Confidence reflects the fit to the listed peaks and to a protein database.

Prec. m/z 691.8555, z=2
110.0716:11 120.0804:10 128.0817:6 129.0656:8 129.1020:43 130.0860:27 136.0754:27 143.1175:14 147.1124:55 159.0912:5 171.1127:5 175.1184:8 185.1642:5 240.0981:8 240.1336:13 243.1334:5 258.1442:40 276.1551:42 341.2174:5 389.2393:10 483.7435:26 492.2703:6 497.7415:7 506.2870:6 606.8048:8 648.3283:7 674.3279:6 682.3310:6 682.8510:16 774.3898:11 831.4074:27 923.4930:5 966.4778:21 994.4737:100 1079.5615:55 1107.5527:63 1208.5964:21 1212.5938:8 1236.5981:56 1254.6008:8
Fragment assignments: 994.4737 -> b9, 1107.5527 -> b10, 1236.5981 -> b11, 147.1124 -> y1, 1079.5615 -> a10, 129.1020 -> y1-H2O, 276.1551 -> y2, 258.1442 -> y2-H2O, 130.0860 -> y1-NH3, 136.0754 -> imm(Y), 831.4074 -> b8, 966.4778 -> a9, 682.8510 -> p-H2O 2+, 143.1175 -> a2, 774.3898 -> b7, 120.0804 -> imm(F), 389.2393 -> y3, 129.0656 -> int(AG), 606.8048 -> y10 2+, 1212.5938 -> y10, 497.7415 -> b9 2+, 492.2703 -> y8 2+, 243.1334 -> int(IE), 171.1127 -> b2
Matches:
1. GLNDRFAGYIEK	high
Theoretical neutral mass: 1381.6990 Da | Neutral mass: 1381.696 Da | Residues whose order the peaks leave open: G1-L2, N3-D4, R5-A7

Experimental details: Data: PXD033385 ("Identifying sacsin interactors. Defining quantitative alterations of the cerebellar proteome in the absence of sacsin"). Organisms in this study: Homo sapiens and Mus musculus. Conditions of this sample: strain: C57BL/6; material: cerebellum; genotype: wild type; extract: whole tissue lysate (8 M urea); method: Orbitrap Exploris 480. The protease here was trypsin. Fragmentation by HCD.